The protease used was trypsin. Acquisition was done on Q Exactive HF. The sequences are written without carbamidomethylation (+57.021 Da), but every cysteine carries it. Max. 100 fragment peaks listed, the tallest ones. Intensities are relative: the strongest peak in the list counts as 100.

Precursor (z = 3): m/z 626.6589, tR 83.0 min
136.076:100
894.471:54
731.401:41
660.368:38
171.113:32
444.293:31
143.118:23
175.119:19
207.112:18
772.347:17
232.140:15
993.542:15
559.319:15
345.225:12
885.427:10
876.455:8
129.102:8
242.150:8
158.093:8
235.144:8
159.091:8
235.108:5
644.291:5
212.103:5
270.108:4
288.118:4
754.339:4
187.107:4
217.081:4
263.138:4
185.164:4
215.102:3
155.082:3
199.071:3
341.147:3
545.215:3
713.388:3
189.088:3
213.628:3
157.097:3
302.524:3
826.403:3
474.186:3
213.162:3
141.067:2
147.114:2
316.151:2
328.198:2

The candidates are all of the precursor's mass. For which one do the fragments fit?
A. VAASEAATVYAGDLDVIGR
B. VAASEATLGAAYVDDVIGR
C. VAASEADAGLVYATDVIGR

(C)
Ion matches (b and y): 7 for A, 7 for B and 14 for C.

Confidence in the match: confident, 99%
Explained peaks: 175.12 is y(1), 232.14 is y(2), 345.23 is y(3), 444.29 is y(4), 559.32 is y(5), 660.37 is y(6), 731.40 is y(7), 894.47 is y(8), 993.54 is y(9), 171.11 is b(2), 242.15 is b(3), 644.29 is b(7), 772.35 is b(9), 885.43 is b(10), 158.09 is y(1)-17, 328.20 is y(3)-17, 713.39 is y(7)-18, 876.46 is y(8)-18, 754.34 is b(9)-18, 143.12 is a(2), 185.16 is int LV-28, 187.11 is int DV-28, 189.09 is int SE-28, 199.07 is int SE-18, 207.11 is int YA-28, 213.16 is int LV, 215.10 is int DV, 217.08 is int SE, 235.11 is int YA, 235.14 is int VY-28, 263.14 is int VY, 270.11 is int ASE-18, 288.12 is int ASE, 316.15 is int TDV, 136.08 is imm. Y